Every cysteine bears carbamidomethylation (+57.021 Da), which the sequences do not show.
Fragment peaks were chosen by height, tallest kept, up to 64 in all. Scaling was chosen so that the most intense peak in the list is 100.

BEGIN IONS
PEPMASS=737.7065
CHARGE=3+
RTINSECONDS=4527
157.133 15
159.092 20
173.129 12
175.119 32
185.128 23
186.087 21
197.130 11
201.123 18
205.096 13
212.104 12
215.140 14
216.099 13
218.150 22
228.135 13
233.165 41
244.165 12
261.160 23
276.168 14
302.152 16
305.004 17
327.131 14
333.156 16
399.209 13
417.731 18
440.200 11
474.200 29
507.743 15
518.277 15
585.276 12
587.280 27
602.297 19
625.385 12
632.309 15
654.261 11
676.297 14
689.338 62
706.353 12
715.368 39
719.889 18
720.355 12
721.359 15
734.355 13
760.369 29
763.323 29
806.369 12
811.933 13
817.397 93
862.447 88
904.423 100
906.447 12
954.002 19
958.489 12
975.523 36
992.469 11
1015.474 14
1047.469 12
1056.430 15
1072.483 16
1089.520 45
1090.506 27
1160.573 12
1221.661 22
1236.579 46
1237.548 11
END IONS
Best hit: IFKPDNFIFGQSGAGNNWAK
Confidence: secure
Chemical formula: C103H147N27O28
Calculated mass: 2210.0909 Da
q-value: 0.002
Measured neutral mass: 2210.098 Da
Specificity: one end was not made by the enzyme
Peak assignments: 159.09 is imm W, 186.09 is int GQ, 201.12 is y2-NH3, 205.10 is int FG, 216.10 is int QS, 218.15 is y2, 233.17 is a2, 261.16 is b2, 327.13 is int PDN, 333.16 is int FGQ, 474.20 is int PDNF, 507.74 is y10-H2O++, 518.28 is y4, 587.28 is int PDNFI, 632.31 is y5, 689.34 is y6, 715.37 is b6, 734.36 is int PDNFIF, 760.37 is y7, 817.40 is y8, 862.45 is b7, 904.42 is y9, 958.49 is b8-NH3, 975.52 is b8, 1015.47 is y10-NH3, 1072.48 is y11-NH3, 1089.52 is y11, 1236.58 is y12

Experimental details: Proteolysis: trypsin. The spectra come from Q Exactive HF-X, and fragmentation was by HCD.